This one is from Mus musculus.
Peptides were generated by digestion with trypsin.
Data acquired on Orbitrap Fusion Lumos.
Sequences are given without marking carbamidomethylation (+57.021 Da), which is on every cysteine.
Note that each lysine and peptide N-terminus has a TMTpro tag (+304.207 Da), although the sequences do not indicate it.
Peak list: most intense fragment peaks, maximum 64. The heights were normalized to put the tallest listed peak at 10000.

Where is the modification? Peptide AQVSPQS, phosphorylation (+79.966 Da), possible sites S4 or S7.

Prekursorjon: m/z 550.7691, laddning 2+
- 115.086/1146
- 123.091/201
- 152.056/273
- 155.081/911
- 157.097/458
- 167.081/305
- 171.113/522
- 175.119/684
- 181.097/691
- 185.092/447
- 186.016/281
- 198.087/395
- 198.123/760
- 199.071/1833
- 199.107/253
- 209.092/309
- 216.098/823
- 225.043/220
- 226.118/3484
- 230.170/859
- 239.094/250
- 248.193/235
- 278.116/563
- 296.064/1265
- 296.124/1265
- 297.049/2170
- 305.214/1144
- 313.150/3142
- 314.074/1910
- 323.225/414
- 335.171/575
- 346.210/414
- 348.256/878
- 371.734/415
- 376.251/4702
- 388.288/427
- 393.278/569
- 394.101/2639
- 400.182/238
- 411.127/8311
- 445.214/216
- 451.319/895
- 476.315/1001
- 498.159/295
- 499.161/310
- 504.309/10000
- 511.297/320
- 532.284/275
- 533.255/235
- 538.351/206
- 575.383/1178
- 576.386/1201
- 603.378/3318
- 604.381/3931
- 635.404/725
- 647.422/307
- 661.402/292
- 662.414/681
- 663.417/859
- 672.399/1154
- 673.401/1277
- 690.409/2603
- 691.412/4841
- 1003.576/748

There is a fit between y2 at 314.074, y3 at 411.127 and b4 at 690.409 and S7, and none between y2 at 314.074, y3 at 411.127 and b4 at 690.409 and S4. The location is S7: AQVSPQS[+79.9663].

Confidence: confident, 99%
Ion assignments:
int. SP-CO 157.097
int. SP-H2O 167.081
int. SP 185.092
y1 186.016
int. PQ-CO 198.123
y2-H3PO4 216.098
int. PQ 226.118
y2-H2O 296.064
y2-NH3 297.049
whole tag 305.214
y3-H3PO4 313.150
y2 314.074
a1 348.256
b1 376.251
y3-NH3 394.101
y4-H3PO4 400.182
y3 411.127
a2 476.315
y4 498.159
b2 504.309
a3 575.383
b3 603.378
a4 662.414
b4-H2O 672.399
b4 690.409